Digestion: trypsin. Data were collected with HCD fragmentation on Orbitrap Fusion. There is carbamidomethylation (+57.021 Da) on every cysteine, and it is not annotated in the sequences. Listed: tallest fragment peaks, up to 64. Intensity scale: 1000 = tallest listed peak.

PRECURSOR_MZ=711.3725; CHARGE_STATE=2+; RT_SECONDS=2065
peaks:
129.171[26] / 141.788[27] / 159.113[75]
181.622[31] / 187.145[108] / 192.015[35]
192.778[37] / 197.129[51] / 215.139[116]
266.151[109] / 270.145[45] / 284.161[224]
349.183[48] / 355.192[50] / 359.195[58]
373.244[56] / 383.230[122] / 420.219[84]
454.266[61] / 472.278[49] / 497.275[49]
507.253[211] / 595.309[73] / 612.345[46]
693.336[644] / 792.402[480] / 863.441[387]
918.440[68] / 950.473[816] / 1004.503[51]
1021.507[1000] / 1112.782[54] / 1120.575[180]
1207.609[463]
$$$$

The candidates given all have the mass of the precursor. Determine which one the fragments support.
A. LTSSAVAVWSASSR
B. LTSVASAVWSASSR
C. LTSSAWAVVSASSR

B: LTSVASAVWSASSR. Tally of matched b and y ions: 9 for A, 12 for B and 6 for C.

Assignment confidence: 0.99
Assigned peaks: 349.183 = y3, 420.219 = y4, 507.253 = y5, 693.336 = y6, 792.402 = y7, 863.441 = y8, 950.473 = y9, 1021.507 = y10, 1120.575 = y11, 1207.609 = y12, 215.139 = b2, 472.278 = b5, 595.309 = y12-H2O++, 197.129 = b2-H2O, 284.161 = b3-H2O, 383.230 = b4-H2O, 454.266 = b5-H2O, 612.345 = b7-H2O, 187.145 = a2, 359.195 = internal TSVA